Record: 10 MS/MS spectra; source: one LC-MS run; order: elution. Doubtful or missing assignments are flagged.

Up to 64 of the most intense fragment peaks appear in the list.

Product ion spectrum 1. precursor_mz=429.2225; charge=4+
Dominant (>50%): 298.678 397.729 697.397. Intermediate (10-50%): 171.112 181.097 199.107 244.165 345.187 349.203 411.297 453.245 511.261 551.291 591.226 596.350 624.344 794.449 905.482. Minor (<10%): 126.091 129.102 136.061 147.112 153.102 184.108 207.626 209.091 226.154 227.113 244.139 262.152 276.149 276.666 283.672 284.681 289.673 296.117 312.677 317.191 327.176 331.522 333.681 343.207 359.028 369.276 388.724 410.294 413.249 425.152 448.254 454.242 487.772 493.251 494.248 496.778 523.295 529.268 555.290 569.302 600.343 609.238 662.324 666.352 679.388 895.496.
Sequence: SRT[Phospho]PSLPTPPAREPK (high); else SRTPS[Phospho]LPTPPAREPK (very low)
Labelled peaks (best match): {"y7^2": 397.729, "y6": 697.397, "y7": 794.449, "internal PT-28": 171.112, "b5-98": 511.261, "b5-18": 591.226, "b6-98": 624.344, "y2": 244.165, "y6^2": 349.203, "internal PT": 199.107, "internal PT-18": 181.097, "internal PPARE": 551.291, "y8^2": 448.254, "y9^2": 496.778, "b2": 244.139, "b3": 425.152, "internal PARE": 454.242, "b3-98": 327.176, "y7-18^2": 388.724, "y9^3": 331.522, "y1-18": 129.102, "b2-17": 227.113, "b6-98^2": 312.677, "y5": 600.343, "y8": 895.496, "y6-18": 679.388, "y9-18^2": 487.772, "b5-18^2": 296.117, "y1": 147.112, "b5": 609.238, "b12-18^2": 662.324, "y2-18": 226.154}

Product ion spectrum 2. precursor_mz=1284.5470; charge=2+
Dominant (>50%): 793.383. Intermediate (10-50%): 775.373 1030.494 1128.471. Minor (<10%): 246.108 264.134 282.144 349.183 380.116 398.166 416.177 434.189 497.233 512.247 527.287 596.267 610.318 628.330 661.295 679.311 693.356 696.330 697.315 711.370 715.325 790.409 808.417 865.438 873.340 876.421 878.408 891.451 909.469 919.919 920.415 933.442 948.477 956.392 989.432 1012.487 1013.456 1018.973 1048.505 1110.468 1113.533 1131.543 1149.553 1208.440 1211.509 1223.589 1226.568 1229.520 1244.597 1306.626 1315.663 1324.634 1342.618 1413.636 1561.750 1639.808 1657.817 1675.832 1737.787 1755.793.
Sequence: SGTSTPTT[Phospho]PGSTAITPGT[Phospho]PPSYSSR (high)
Labelled peaks: {"y7": 793.383, "y10": 1128.471, "y10-98": 1030.494, "y7-18": 775.373, "y11": 1229.520, "y11-98": 1131.543, "y17-98": 1657.817, "y10-18": 1110.468, "y17": 1755.793, "y3": 349.183, "b5-18": 416.177, "b8-98": 715.325, "y17-18": 1737.787, "internal PPS": 282.144, "y6": 696.330, "y11-18": 1211.509, "internal PPS-18": 264.134, "y4": 512.247, "b5": 434.189, "y8-98": 876.421, "y18-98^2 iso1": 920.415, "b3": 246.108, "y13-98": 1315.663, "y13": 1413.636, "y17^2": 878.408, "y20-98^2": 1018.973, "y18-98^2": 919.919, "y8-18": 956.392, "y9-98": 933.442}

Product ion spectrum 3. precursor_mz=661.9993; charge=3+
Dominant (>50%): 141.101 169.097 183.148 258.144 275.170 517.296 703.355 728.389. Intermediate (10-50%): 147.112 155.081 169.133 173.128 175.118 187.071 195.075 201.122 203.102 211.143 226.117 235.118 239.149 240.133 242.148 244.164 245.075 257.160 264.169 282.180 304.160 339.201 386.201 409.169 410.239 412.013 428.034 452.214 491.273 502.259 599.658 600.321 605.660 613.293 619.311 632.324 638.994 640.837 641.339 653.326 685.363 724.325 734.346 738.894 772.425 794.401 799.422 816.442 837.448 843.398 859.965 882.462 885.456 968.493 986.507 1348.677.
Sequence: APLQKPHQTS[Phospho]LADLEQK (moderate); else APLQKPHQT[Phospho]SLADLEQK (very low)
Labelled peaks (best match): {"y2-17": 258.144, "b2": 169.097, "y4": 517.296, "y2": 275.170, "a2": 141.101, "y6": 703.355, "internal PLQ": 339.201, "y2-18": 257.160, "y1": 147.112, "b3": 282.180, "y3-18": 386.201, "y8-98": 885.456, "y5": 632.324, "y9-98": 986.507, "b3-18": 264.169, "b4": 410.239, "y13-98^2": 738.894, "y12-98": 1348.677, "b13-98^2": 685.363, "y14-17^2": 843.398, "b13^2": 734.346, "y7": 816.442, "internal QKPH": 491.273, "y7-17": 799.422}

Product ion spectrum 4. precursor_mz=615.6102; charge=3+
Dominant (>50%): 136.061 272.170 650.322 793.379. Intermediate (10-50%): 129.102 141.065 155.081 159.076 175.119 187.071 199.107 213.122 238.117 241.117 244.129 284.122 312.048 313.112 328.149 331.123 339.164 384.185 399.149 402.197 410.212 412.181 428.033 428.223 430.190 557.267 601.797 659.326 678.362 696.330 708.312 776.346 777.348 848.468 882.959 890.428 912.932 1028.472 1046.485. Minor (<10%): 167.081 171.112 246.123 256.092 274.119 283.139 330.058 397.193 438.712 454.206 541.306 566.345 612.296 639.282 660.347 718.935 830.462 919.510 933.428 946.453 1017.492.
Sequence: GESGVPGEDAGLHLSS[Phospho]PR (high); else GESGVPGEDAGLHLS[Phospho]SPR (very low)
Labelled peaks (best match): {"y2": 272.170, "b2": 187.071, "y13-98^2": 659.326, "a5": 402.197, "y13^2": 708.312, "internal PGED": 399.149, "a2": 159.076, "b4-18": 313.112, "y15-18^2": 777.348, "y1": 175.119, "internal PGE": 284.122, "b5": 430.190, "b4": 331.123, "y6": 776.346, "internal SGV": 244.129, "y6-98": 678.362, "b5-18": 412.181, "y8-98": 848.468, "y4-98": 428.223, "y9": 1017.492, "y9-98": 919.510, "y8": 946.453, "y5-98": 541.306, "y5": 639.282, "b3-18": 256.092}

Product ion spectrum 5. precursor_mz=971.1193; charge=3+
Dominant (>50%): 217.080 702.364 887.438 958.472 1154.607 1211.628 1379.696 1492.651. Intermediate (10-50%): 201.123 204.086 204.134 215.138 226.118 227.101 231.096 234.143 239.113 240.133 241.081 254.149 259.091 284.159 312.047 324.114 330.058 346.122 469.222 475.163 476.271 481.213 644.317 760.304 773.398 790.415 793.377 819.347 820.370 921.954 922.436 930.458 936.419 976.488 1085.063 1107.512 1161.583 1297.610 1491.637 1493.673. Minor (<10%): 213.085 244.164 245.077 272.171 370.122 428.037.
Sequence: SEEETS[Phospho]PLVTHQNPAGPVANAPELESK (high); else SEEET[Phospho]SPLVTHQNPAGPVANAPELESK (very low)
Labelled peaks (best match): {"y6": 702.364, "y12": 1211.628, "y9": 958.472, "b2": 217.080, "y11": 1154.607, "y14": 1379.696, "y8": 887.438, "internal EE": 259.091, "y7": 773.398, "b3": 346.122, "internal EE-18": 241.081, "y18-17^2": 921.954, "y2": 234.143, "internal PE": 227.101, "internal THQN": 481.213, "b4": 475.163, "y21^2": 1085.063, "y18^2": 930.458, "internal ET": 231.096, "internal PAG": 226.118, "internal PELE": 469.222, "internal VT": 201.123, "internal GPV": 254.149, "y4": 476.271, "internal TH": 239.113, "internal ET-18": 213.085}

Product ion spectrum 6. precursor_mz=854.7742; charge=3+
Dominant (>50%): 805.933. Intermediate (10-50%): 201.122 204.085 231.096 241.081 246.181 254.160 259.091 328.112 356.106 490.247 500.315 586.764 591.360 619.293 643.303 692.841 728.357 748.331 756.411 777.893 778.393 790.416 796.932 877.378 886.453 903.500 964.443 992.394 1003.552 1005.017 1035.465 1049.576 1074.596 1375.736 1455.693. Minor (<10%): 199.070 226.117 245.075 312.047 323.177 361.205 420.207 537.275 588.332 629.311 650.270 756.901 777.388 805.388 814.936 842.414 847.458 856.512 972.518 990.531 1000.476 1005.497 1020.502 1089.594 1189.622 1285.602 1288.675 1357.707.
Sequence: [Acetyl]-AAPRPSPAISVSVS[Phospho]APAFYAPQKK (moderate); else [Acetyl]-AAPRPSPAISVS[Phospho]VSAPAFYAPQKK (very low)
Labelled peaks (best match): {"y13-18^2": 728.357, "y9": 1049.576, "y4": 500.315, "b8": 790.416, "y13-18": 1455.693, "y14-18^2 iso1": 778.393, "b9": 903.500, "y14-18^2": 777.893, "y13-98": 1375.736, "b10": 990.531, "y22^2": 1189.622, "y19-18^2": 1005.497, "b10-18": 972.518, "b16-98^2": 756.901, "b11": 1089.594}

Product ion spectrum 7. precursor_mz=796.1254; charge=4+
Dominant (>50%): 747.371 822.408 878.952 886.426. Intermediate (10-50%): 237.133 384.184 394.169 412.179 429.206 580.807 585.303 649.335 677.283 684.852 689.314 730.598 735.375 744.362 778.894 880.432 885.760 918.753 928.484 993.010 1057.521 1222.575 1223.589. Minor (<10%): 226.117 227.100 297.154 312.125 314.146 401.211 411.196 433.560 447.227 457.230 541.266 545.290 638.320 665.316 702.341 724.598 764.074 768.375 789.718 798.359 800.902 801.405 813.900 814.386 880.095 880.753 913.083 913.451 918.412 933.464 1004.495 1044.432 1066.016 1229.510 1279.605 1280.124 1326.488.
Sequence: VGGTNPNGGS[Phospho]FEEVLSSTAHASAQSLAGGSRR (high)
Labelled peaks: {"y17^2": 822.408, "y18^2": 878.952, "y16^2": 778.894, "y19^2": 928.484, "b5": 429.206, "y13^2": 649.335, "y15^2": 735.375, "y20^2": 993.010, "y27^3 iso1": 918.753, "b5-17": 412.179, "y14^2": 684.852, "y12^2": 580.807, "y21^2": 1057.521, "y25-98^2": 1222.575, "b5-18": 411.196, "b13": 1326.488, "a5": 401.211, "y26-98^2": 1279.605, "y27^3": 918.412, "b4-18": 297.154, "y17-17^2": 813.900, "y11^2": 545.290}

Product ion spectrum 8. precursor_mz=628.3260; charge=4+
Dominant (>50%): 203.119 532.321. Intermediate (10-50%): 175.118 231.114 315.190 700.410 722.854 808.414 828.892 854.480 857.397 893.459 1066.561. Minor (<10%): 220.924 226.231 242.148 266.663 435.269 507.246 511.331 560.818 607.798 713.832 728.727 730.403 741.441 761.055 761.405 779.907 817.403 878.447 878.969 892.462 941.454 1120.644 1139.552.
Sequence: MVIQLRPGRS[Phospho]PEPDGPAPPFLR (very high)
Labelled peaks: {"y4": 532.321, "a2": 203.119, "y5^2": 315.190, "b15^2": 857.397, "b2": 231.114, "b15-98^2": 808.414, "y8": 854.480, "y6": 700.410, "y10": 1066.561, "b12^2": 722.854, "y1": 175.118, "b14^2": 828.892, "y4^2": 266.663, "b6": 741.441, "b10-98": 1120.644, "b17-98^2": 892.462, "y3": 435.269, "b10-98^2": 560.818, "b14-98^2": 779.907, "internal IQ": 242.148, "internal IQLR": 511.331, "b17^2": 941.454}

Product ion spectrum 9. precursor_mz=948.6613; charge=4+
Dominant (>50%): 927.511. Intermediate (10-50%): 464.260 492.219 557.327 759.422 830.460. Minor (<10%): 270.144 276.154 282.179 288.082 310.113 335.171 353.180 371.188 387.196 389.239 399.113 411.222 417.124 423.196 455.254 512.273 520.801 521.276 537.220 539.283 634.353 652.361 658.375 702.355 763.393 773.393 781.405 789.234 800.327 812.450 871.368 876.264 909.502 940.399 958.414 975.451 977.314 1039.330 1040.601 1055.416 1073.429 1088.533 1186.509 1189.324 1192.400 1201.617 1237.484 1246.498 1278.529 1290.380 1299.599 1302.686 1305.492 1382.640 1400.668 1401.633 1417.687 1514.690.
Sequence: GHDLS[Phospho]PLASDILTNTS[Phospho]GSMDEGDDYLPATTPALEK (very low); else GHDLS[Phospho]PLASDILTNTSGS[Phospho]MDEGDDYLPATTPALEK (very low); else GHDLS[Phospho]PLASDILTNTSGSMDEGDDY[Phospho]LPATTPALEK (very low); else GHDLS[Phospho]PLASDILTNT[Phospho]SGSMDEGDDYLPATTPALEK (very low)
Labelled peaks (best match): {"y9": 927.511, "y9^2": 464.260, "y5": 557.327, "y7": 759.422, "y8": 830.460, "b5-98": 492.219, "b11": 1186.509, "y6": 658.375, "b8-98": 773.393, "b12": 1299.599, "y9-18^2": 455.254, "b10": 1073.429, "b11-98": 1088.533, "b12-98": 1201.617, "b8": 871.368, "y9-18": 909.502, "b7-98": 702.355, "y10": 1040.601, "internal PALE": 411.222, "b7": 800.327, "b13-18": 1382.640, "internal PAT": 270.144, "b3": 310.113, "y3": 389.239, "b10-98": 975.451, "internal PLA": 282.179, "b4": 423.196, "b14": 1514.690, "b23^2": 1237.484, "y2": 276.154, "y10^2": 520.801, "internal PATTPA": 539.283, "y8-18": 812.450, "internal DEGD": 417.124, "b10^2": 537.220, "b9-18": 940.399, "b8-98^2": 387.196, "internal GDD": 288.082, "b10-18": 1055.416}

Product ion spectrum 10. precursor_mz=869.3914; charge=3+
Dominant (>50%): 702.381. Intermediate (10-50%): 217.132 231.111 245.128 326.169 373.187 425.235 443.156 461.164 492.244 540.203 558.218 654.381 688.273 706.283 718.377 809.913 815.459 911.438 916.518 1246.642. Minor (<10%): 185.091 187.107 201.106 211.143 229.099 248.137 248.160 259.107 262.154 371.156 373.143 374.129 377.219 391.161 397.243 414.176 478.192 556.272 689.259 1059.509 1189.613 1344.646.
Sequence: QFDSPMPSPFQGGS[Phospho]FTLPLDVMK (high)
Labelled peaks: {"y6": 702.381, "internal PFQ": 373.187, "internal PLD": 326.169, "y12-98": 1246.642, "internal PF-28": 217.132, "y7": 815.459, "b5-17": 558.218, "internal PF": 245.128, "b6-18": 688.273, "internal PLDV": 425.235, "b4-17": 461.164, "y4": 492.244, "y8": 916.518, "y15-98^2": 809.913, "b6": 706.283, "internal SP": 185.091, "y3": 377.219, "y11-98": 1189.613, "y20-98^2": 1059.509, "a2": 248.137, "b4": 478.192, "y12": 1344.646, "b2-17": 259.107, "b6-17": 689.259, "internal PM": 229.099, "internal LP": 211.143, "internal PM-28": 201.106, "b3-17": 374.129, "b3": 391.161}

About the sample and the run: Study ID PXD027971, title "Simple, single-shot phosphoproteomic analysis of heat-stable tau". Species in the dataset: Macaca mulatta and Rattus norvegicus. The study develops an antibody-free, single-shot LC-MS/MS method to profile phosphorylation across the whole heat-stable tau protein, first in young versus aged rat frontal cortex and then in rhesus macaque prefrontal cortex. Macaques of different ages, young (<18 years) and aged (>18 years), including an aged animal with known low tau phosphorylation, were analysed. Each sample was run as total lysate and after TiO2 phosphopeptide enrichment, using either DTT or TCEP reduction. Sample conditions: material: dorsolateral prefrontal cortex; time: 25.3 years of age; age group: aged; extract: heat-stable fraction, TiO2 phosphopeptide enrichment. The digest was prepared with trypsin. Instrument for these spectra: Q Exactive.